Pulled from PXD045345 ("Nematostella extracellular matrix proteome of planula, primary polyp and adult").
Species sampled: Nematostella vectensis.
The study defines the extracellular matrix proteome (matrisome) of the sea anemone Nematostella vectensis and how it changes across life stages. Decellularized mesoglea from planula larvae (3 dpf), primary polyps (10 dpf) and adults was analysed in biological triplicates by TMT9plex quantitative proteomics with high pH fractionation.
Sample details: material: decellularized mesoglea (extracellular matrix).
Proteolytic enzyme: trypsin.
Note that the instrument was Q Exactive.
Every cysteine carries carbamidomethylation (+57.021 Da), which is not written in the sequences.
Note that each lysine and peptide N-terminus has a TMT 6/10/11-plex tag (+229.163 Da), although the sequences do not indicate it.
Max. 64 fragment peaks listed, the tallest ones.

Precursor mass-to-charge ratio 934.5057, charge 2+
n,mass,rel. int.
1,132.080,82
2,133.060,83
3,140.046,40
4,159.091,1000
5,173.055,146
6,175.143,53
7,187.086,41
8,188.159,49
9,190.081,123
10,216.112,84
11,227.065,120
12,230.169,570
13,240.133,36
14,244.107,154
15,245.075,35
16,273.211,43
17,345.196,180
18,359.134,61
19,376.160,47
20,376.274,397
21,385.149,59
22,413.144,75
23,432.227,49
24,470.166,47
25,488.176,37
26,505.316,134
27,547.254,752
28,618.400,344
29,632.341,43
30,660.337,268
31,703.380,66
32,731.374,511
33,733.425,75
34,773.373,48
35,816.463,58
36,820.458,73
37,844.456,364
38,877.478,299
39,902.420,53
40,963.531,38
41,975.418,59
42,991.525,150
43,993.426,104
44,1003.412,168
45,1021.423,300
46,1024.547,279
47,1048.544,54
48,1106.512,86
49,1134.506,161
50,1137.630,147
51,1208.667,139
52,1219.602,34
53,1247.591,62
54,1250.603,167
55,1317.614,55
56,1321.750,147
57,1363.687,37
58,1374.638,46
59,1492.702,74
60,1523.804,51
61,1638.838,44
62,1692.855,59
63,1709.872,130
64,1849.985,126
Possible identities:
1) DSN[+0.9840]LALFGSDLEK, 0.99
Chemical formula: C77[13C]8H136N16[15N]2O28 | Precursor mass error: -0.6 ppm | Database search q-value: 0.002 | Neutral mass: 1866.997 Da
Fragment ions: {"b3": 547.25, "cleaved tag": 230.17, "b5": 731.37, "y1": 376.27, "b6": 844.46, "y3": 618.40, "y6": 877.48, "y7": 1024.55, "b4": 660.34, "b1": 345.20, "b10": 1250.60, "b7": 991.53, "y10": 1321.75, "y8": 1137.63, "y9": 1208.67, "y2": 505.32, "y4": 733.43, "y5": 820.46, "a5": 703.38, "a6": 816.46, "b8": 1048.54, "y12": 1523.80, "b2": 432.23, "a4": 632.34, "a7": 963.53, "b11": 1363.69}